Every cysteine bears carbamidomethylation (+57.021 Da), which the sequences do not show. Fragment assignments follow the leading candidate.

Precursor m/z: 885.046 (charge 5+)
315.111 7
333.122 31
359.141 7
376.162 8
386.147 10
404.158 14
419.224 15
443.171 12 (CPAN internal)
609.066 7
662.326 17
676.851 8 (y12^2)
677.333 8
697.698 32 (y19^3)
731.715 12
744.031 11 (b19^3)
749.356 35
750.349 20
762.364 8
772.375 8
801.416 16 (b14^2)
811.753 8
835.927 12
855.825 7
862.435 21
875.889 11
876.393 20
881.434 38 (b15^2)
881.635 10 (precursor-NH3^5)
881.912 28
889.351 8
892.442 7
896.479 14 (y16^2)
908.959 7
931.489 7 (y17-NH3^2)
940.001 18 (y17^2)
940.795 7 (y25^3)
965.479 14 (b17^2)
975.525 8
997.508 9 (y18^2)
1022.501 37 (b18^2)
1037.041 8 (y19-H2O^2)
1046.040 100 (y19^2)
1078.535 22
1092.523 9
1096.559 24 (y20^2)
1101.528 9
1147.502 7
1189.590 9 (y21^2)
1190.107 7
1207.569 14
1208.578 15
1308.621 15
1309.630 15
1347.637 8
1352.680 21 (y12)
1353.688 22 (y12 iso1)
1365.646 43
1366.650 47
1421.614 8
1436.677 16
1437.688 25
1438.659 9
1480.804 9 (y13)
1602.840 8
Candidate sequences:
  LVKAFQYVETHGEVCPANWTPDSPTIKPSPAASKEYFQK, 90%
Modifications: only the fixed ones
Theoretical neutral mass: 4420.1838 Da
Cleavages seen: 11 of 38
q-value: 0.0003
Protein: Thioredoxin-dependent peroxide reductase, mitochondrial (PRDX3, P30048)
Location: 215-253

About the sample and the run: Organisms in this study: Homo sapiens and Mus musculus. Peptides were produced with trypsin as the protease. Instrument = Q Exactive.